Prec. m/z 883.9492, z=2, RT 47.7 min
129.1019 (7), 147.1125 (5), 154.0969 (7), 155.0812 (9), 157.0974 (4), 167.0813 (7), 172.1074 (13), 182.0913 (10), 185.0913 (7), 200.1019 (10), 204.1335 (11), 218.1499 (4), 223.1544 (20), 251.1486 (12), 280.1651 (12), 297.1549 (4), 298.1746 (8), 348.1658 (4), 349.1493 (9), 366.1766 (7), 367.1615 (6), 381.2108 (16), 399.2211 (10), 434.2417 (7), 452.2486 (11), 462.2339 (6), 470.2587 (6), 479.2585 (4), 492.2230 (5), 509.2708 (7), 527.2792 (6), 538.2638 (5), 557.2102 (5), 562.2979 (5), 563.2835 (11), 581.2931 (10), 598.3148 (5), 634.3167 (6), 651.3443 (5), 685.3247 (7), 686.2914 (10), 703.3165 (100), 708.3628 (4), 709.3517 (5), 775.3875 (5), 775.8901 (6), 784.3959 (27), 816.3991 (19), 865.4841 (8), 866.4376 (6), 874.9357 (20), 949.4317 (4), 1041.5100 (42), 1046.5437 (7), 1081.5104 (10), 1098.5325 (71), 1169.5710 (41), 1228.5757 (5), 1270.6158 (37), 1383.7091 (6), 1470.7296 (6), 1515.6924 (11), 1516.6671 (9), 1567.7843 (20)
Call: QAPSLTAGPQLPNC[Carbamidomethyl]NAK 99%
PTMs: carbamidomethylation on C14
Chemical formula: C74H123N23O25S
Theoretical neutral mass: 1765.8781 Da
Explained intensity: 76%
Backbone bonds with an ion: 12 of 16
Protein: Ferritin (100122197, A0A7M7R1Q0)
Protein positions: 31-47
Taxon: Nasonia vitripennis
Neutral mass: 1765.884 Da
Order not shown by the fragments: Q1-A2, P9-Q10, P12-N13, C14-N15
Explained peaks: 129.1019: y1-H2O; 147.1125: y1; 155.0812: internal-GP; 157.0974: internal-PS-CO; 167.0813: internal-PS-H2O; 172.1074: a2; 182.0913: b2-H2O; 185.0913: internal-PS; 200.1019: b2; 218.1499: y2; 280.1651: internal-PSL-H2O; 297.1549: b3; 298.1746: internal-PSL; 366.1766: b4-H2O; 367.1615: b4-NH3; 399.2211: internal-PSLT; 470.2587: internal-PSLTA; 479.2585: b5-H2O; 492.2230: y4; 527.2792: internal-PSLTAG; 557.2102: internal-PNC[Carbamidomethyl]NA; 581.2931: b6-NH3; 598.3148: b6; 651.3443: b7-H2O; 686.2914: y6-NH3; 703.3165: y6; 708.3628: b8-H2O; 709.3517: b8-NH3; 775.3875: y15-H2O(2+); 775.8901: y15-NH3(2+); 784.3959: y15(2+); 816.3991: y7; 874.9357: precursor-H2O(2+); 1041.5100: y9; 1081.5104: y10-NH3; 1098.5325: y10; 1169.5710: y11; 1270.6158: y12; 1383.7091: y13; 1470.7296: y14; 1567.7843: y15
Likely co-fragmented peptide: HIDTAFTYGNEEAIGK [z=2] - 204.1335: y2; 251.1486: b2; 538.2638: b5; 685.3247: b6; 949.4317: b8; 1228.5757: y11; 1515.6924: y14

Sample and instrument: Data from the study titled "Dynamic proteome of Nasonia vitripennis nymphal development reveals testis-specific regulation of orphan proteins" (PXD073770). Sample: Nasonia vitripennis. Peptides were generated by digestion with trypsin. Instrument | Q Exactive HF.